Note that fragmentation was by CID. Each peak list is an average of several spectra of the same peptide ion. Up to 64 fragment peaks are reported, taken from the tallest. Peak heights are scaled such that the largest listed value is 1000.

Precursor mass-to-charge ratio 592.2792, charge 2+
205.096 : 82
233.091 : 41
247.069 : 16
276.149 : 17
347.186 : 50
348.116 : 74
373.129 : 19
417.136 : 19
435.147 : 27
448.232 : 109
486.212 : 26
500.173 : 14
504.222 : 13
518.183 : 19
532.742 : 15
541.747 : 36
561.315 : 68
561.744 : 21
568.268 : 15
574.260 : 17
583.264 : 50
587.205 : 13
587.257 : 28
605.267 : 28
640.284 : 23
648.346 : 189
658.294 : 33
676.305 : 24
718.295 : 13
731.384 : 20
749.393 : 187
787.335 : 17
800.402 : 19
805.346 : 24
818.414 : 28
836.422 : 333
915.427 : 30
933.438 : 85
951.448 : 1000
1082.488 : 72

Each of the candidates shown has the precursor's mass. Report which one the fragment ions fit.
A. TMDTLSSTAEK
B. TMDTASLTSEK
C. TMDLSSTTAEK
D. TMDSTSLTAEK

TMDSTSLTAEK, option D.

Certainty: 99%
Marked peaks: {"951.448": "y9+", "836.422": "y8+", "648.346": "y6+", "749.393": "y7+", "448.232": "y4+", "933.438": "y9-H2O+", "205.096": "a2+", "348.116": "b3+", "1082.488": "y10+", "561.315": "y5+", "583.264": "precursor-H2O++", "347.186": "y3+", "233.091": "b2+", "541.747": "y10++", "818.414": "y8-H2O+", "435.147": "b4+", "731.384": "y7-H2O+", "417.136": "b4-H2O+", "518.183": "b5-H2O+", "276.149": "y2+", "247.069": "int(MD)", "532.742": "y10-H2O++", "718.295": "b7-H2O+"}